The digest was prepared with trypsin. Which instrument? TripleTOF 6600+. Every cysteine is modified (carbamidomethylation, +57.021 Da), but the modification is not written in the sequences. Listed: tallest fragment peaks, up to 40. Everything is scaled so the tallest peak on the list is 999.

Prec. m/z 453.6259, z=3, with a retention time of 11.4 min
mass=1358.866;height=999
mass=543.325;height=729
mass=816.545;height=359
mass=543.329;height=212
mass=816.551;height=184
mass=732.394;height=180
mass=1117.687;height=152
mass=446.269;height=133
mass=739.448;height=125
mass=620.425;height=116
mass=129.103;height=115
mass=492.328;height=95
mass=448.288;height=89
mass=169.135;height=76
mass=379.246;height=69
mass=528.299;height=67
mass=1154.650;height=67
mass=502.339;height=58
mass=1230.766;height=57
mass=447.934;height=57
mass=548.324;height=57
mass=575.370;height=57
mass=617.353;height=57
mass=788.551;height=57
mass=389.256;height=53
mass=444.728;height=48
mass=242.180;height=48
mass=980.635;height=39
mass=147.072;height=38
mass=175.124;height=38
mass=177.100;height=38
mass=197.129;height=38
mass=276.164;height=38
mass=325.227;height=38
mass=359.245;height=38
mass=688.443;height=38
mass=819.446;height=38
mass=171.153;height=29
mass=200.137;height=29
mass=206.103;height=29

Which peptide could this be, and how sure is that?
1) KLHLKPVPGITR [0.99]

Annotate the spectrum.
m/z 276.164: y2
m/z 389.256: y3
m/z 446.269: y4
m/z 543.325: y5
m/z 739.448: y7
m/z 980.635: y9
m/z 1117.687: y10
m/z 1230.766: y11
m/z 379.246: b3
m/z 492.328: b4
m/z 620.425: b5
m/z 359.245: b6(2+)
m/z 816.545: b7
m/z 788.551: a7
m/z 1358.866: precursor
m/z 169.135: int. PV-28
m/z 197.129: int. PV

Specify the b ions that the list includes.
b3, b4, b5, b6 and b7.

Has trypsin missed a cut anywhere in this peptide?
Yes, 1: after K1.

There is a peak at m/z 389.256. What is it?
That's y3 at m/z 389.256, in other words the last 3 residues (ITR), charge 1+.